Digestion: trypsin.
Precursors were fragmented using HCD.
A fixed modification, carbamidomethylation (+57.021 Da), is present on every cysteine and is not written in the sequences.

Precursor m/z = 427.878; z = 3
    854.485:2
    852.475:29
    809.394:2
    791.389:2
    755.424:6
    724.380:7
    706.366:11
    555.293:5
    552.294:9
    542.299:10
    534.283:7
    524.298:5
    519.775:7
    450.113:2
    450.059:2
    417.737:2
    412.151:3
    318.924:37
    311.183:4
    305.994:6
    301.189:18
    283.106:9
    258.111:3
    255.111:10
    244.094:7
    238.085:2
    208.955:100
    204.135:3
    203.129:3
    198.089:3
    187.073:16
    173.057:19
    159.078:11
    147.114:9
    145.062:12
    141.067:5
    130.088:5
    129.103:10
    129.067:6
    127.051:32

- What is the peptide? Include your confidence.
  {"GDAGEPGRPGSPGK": "confident, 99%"}

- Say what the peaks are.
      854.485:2 n/a
    852.475:29 y9
    809.394:2 n/a
    791.389:2 n/a
    755.424:6 y8
    724.380:7 n/a
    706.366:11 n/a
    555.293:5 y12^2+
    552.294:9 int PGRPGS
    542.299:10 y6
    534.283:7 n/a
    524.298:5 n/a
    519.775:7 y11^2+
    450.113:2 n/a
    450.059:2 n/a
    417.737:2 y9-18^2+
    412.151:3 b5-18
    318.924:37 n/a
    311.183:4 int PGR
    305.994:6 n/a
    301.189:18 y3
    283.106:9 b4-18
    258.111:3 int AGE
    255.111:10 n/a
    244.094:7 b3
    238.085:2 n/a
    208.955:100 n/a
    204.135:3 y2
    203.129:3 n/a
    198.089:3 n/a
    187.073:16 n/a
    173.057:19 b2
    159.078:11 n/a
    147.114:9 y1
    145.062:12 a2
    141.067:5 n/a
    130.088:5 y1-17
    129.103:10 y1-18
    129.067:6 n/a
    127.051:32 n/a

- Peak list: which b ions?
  b2 and b3.

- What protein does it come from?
  Complement C1q and tumor necrosis factor-related protein 9A (C1QTNF9, P0C862), residues 53 to 66.

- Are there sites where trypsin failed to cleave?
  No.

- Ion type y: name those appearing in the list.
  y1, y2, y3, y6, y8, y9, y11 and y12.